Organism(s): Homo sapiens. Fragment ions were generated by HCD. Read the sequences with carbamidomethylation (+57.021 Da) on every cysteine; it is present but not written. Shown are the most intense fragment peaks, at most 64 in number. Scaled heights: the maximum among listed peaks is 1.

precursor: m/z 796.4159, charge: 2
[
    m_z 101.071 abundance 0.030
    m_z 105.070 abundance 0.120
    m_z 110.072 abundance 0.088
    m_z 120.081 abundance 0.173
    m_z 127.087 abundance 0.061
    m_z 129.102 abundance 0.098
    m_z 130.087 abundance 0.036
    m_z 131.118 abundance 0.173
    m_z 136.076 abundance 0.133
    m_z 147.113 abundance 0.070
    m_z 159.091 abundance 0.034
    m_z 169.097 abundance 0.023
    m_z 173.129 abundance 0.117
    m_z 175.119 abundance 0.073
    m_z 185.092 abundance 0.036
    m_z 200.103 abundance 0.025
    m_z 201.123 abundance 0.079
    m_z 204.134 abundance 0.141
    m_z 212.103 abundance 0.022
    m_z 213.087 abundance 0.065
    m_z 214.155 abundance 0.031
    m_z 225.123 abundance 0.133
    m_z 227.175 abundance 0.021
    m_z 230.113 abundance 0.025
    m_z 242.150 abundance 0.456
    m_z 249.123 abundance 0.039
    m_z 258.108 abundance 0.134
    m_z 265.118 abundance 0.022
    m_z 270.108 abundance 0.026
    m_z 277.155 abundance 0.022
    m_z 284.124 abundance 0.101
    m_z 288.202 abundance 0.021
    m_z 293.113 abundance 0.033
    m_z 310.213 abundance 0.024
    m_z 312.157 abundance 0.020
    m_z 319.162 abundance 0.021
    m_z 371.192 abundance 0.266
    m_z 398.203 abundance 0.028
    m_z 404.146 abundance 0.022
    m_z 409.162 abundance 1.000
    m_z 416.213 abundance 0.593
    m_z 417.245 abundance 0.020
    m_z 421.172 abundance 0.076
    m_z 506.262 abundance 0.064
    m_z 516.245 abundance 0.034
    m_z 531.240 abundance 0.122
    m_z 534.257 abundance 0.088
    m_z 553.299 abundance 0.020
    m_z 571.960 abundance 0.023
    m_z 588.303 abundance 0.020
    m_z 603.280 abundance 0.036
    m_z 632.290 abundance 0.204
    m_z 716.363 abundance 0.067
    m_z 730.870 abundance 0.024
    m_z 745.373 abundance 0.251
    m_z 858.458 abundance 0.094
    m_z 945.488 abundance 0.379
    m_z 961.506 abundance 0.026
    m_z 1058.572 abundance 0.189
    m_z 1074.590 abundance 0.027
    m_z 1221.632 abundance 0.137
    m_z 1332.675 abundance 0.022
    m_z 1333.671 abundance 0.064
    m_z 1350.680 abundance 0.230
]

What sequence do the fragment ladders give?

With a charge of 2+, the precursor at m/z 796.4159 amounts to 1590.817 Da as a neutral molecule.

y series, C-terminal residue first, counted from water plus a proton (19.018):
y1 147.113: +128.095 = K
y2 204.134: +57.021 = G
y3 319.162: +115.028 = D
y4 416.213: +97.051 = P
y5 531.240: +115.027 = D
y6 632.290: +101.050 = T
y7 745.373: +113.083 = L/I
y8 858.458: +113.085 = L/I
y9 945.488: +87.030 = S
y10 1058.572: +113.084 = L/I
y11 1221.632: +163.060 = Y
y12 1350.680: +129.048 = E
The gap from the last y ion to the whole peptide (MH+) is 241.14, which corresponds to possibly L/I + Q

b ions: N-terminus first, starting mass one proton (1.007):
b2 242.150: +241.143 = possibly L/I + Q
b3 371.192: +129.042 = E
b4 534.257: +163.065 = Y

From these steps alone: {241.143}EYLSLLTDPDGK. Leu and Ile weigh the same, so both are written L.

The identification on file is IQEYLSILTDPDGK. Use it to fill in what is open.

241.143: IQ, 241.143 by calculation
Peptide mass: 1590.814 Da (calculated).

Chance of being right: 99%
Fragment ions: imm(Q) (101.071); y1-H2O+ (129.102); y1-NH3+ (130.087); imm(Y) (136.076); y1+ (147.113); internal LS-CO (173.129); internal DP-CO (185.092); internal LS (201.123); y2+ (204.134); internal DP (213.087); a2+ (214.155); b2-NH3+ (225.123); internal IL (227.175); internal QE-CO (230.113); b2+ (242.150); internal QE (258.108); internal EY-CO (265.118); internal PDG (270.108); internal YL (277.155); internal EY (293.113); y3+ (319.162); b3+ (371.192); y4-H2O+ (398.203); y4+ (416.213); internal QEY (421.172); a4+ (506.262); b4-H2O+ (516.245); y5+ (531.240); b4+ (534.257); y6+ (632.290); b6-H2O+ (716.363); y13-H2O++ (730.870); y7+ (745.373); y8+ (858.458); y9+ (945.488); y10+ (1058.572); y11+ (1221.632); y12-H2O+ (1332.675); y12+ (1350.680)